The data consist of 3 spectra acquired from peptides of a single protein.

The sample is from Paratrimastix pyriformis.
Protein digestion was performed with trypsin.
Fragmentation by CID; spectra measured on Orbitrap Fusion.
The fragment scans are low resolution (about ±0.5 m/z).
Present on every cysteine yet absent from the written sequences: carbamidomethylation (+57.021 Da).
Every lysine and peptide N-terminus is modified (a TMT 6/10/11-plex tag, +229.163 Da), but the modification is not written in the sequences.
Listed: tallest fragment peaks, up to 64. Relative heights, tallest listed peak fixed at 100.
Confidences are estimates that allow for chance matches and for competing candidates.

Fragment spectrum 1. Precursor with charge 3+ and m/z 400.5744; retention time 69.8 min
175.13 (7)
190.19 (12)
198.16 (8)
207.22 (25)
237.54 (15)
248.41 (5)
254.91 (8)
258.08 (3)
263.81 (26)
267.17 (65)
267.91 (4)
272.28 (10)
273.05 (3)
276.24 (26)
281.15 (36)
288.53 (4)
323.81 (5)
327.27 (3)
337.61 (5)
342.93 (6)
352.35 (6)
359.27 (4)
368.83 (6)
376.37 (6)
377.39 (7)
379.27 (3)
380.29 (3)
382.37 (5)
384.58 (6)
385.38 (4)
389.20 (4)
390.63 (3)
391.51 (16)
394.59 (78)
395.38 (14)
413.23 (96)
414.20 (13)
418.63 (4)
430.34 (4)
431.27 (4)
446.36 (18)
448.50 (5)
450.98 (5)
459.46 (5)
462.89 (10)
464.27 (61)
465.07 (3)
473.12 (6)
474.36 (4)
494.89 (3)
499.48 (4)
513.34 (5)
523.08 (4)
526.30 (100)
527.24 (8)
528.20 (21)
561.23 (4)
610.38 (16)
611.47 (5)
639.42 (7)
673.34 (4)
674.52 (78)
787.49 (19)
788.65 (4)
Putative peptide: FSPILHTR
Est. probability: 0.99
Other candidates: -
Peak identities:
175.13: y1
207.22: y3^2
263.81: y4^2
276.24: y2
281.15: b3^2
368.83: y6^2
377.39: b1
413.23: y3
414.20: y3 M+1
446.36: b2-H2O
462.89: b6^2
464.27: b2
465.07: b2 M+1
513.34: b7^2
526.30: y4
527.24: y4 M+1
561.23: b3
639.42: y5
674.52: b4
787.49: b5
788.65: b5 M+1

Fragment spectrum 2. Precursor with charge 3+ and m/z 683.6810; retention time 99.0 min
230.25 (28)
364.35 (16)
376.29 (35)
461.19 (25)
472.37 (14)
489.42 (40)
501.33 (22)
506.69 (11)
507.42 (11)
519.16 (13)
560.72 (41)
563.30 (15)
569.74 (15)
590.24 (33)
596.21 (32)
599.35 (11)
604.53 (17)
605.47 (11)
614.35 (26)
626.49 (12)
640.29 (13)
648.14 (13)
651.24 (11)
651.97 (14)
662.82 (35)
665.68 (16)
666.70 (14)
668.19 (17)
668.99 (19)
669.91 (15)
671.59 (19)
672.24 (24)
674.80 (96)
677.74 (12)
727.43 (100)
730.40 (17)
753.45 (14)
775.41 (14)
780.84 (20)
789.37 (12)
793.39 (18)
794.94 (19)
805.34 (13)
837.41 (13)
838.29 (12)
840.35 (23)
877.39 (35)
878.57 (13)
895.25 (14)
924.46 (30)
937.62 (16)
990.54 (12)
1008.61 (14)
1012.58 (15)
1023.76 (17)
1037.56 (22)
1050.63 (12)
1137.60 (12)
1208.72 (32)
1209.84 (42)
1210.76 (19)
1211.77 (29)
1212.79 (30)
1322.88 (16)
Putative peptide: YTPDSMLTALHEGGATR
Est. probability: 0.99
Other candidates: -
Peak identities:
364.35: y7^2
376.29: y11^3
461.19: y5
506.69: y10^2
560.72: b8-H2O^2
563.30: y11^2 or a3
569.74: b8^2
590.24: y6
596.21: b9-H2O^2
672.24: y13^2
677.74: precursor-H2O^3
727.43: y7
775.41: b5-H2O
793.39: b5
794.94: b12^2
840.35: y8
924.46: b6
1012.58: y10
1037.56: b7
1209.84: b9
1210.76: b9 M+1
1322.88: b10

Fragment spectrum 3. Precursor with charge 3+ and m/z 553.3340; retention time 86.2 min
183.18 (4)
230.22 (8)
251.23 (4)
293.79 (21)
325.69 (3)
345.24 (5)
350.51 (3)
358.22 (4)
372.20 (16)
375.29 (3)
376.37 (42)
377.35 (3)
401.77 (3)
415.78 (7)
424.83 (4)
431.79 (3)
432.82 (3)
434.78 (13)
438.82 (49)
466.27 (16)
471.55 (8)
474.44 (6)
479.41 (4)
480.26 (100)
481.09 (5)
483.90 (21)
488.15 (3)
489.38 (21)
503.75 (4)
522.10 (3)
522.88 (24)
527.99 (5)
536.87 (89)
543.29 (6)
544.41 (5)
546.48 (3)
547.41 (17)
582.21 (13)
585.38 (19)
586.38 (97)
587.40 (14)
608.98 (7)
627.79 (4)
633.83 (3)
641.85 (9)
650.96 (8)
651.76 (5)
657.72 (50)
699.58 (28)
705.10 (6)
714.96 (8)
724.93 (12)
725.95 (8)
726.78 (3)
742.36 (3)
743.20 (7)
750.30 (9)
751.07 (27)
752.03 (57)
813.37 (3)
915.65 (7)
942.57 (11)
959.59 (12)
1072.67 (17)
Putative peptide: DRLESELPIK
Est. probability: 0.99
Other candidates: -
Peak identities:
251.23: b2^2
293.79: y3^2
345.24: b1
350.51: y4^2
372.20: b4^2
376.37: y1
377.35: y1 M+1
415.78: b5^2
438.82: y9^3
480.26: b6^2
489.38: y2
522.88: y7^2
536.87: b7^2
547.41: precursor-H2O^3
585.38: b8^2
586.38: y3 or a3
641.85: b9^2
657.72: y9^2
699.58: y4
915.65: y6
942.57: b6-NH3
959.59: b6
1072.67: b7

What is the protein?
adenosine deaminase (PAPYR_4924, A0ABQ8UL16).

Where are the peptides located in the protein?
FSPILHTR (115-122), DRLESELPIK (569-578), YTPDSMLTALHEGGATR (649-665).

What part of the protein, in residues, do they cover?
Coverage: 35 of 885 residues, 4%.